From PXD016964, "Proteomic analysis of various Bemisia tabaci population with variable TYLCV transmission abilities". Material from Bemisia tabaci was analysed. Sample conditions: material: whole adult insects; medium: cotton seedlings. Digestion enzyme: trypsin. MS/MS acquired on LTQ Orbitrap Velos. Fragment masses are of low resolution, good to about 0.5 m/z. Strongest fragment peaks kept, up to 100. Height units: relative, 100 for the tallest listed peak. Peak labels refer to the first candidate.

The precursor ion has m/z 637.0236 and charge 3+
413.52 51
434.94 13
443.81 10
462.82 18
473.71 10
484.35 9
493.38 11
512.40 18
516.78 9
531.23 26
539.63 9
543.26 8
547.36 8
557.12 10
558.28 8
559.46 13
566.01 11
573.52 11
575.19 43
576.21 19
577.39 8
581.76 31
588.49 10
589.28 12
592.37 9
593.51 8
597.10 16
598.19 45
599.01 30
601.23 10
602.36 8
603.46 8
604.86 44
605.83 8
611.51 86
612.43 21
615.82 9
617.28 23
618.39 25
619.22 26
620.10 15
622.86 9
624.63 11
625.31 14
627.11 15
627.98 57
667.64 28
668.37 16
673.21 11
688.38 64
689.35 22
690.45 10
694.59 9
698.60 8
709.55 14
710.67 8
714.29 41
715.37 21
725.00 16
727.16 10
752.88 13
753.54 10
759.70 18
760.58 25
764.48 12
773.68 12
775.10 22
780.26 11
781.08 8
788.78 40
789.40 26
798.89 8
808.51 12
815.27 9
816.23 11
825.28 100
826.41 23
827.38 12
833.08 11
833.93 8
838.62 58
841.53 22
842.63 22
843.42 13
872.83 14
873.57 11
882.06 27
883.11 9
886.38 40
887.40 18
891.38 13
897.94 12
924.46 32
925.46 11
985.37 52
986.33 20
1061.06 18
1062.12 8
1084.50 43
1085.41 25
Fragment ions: {"y6": 575.19, "y7 +I": 688.38, "y8 +H": 825.28, "y9 +V": 924.46, "y9 2+": 462.82, "y10 2+ +V": 512.40, "y12 2+ +TA": 598.19, "b6": 714.29, "b7 +T": 815.27, "b8 +A": 886.38, "b8 2+": 443.81, "b9 +V": 985.37, "b9 2+": 493.38, "b10 +V": 1084.50, "b10 2+": 543.26, "b11 2+ +H": 611.51, "b13 2+ +IN": 725.00, "b15 2+ +AG": 788.78, "b16 2+ +V": 838.62, "b17 2+ +S": 882.06, "y6 M+1": 576.21, "y7 M+1": 689.35, "b6 M+1": 715.37, "y8 M+1": 826.41, "b8 M+1": 887.40, "y9 M+1": 925.46, "b9 M+1": 986.33, "b10 M+1": 1085.41}
Candidate peptides:
1. VRELTDTAVVHINAGVSK [high]
Modified residues: none; Formula: C82H141N25O27; Precursor error: +3.2 ppm; Matched intensity: 46%; Cleavages seen: 11 of 17; Organism: Bemisia tabaci; Measured neutral mass: 1908.049 Da